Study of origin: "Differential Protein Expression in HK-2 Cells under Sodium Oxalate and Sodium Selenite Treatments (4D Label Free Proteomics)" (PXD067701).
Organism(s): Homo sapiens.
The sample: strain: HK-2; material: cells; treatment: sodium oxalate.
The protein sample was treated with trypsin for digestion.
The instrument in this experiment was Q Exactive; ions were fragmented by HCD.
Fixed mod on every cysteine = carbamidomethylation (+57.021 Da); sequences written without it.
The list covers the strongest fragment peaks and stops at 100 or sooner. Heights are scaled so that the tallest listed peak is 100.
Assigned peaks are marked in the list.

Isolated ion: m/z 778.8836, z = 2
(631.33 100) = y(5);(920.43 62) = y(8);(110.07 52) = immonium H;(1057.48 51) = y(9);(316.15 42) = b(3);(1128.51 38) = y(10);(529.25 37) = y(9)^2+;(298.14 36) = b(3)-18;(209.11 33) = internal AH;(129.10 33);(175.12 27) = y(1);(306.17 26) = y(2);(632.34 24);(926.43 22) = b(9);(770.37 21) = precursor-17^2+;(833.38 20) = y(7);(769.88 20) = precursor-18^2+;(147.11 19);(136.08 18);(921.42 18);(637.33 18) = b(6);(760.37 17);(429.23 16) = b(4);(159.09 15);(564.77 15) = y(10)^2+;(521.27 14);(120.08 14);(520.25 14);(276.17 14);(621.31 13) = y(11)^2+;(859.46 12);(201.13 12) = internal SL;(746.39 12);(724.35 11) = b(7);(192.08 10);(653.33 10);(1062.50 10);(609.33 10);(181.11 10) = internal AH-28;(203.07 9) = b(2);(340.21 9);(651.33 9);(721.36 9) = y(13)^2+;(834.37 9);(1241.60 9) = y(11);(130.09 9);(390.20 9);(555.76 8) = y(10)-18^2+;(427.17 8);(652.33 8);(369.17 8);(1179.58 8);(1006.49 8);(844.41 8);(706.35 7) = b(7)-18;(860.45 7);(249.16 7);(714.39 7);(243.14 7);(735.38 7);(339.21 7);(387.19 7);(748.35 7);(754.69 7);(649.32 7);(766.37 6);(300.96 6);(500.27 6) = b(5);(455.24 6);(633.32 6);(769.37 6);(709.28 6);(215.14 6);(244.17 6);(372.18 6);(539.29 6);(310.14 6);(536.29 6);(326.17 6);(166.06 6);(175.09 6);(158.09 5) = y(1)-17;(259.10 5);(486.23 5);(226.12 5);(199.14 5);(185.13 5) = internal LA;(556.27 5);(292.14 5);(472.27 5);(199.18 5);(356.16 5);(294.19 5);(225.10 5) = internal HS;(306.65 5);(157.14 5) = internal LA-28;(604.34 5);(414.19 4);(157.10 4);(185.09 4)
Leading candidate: DSLLAHSSDPVEMR, 0.99
Modified residues: none; Elemental formula: C64H105N19O24S; Theoretical neutral mass: 1555.7301 Da; Taxon: Homo sapiens; Measured neutral mass: 1555.753 Da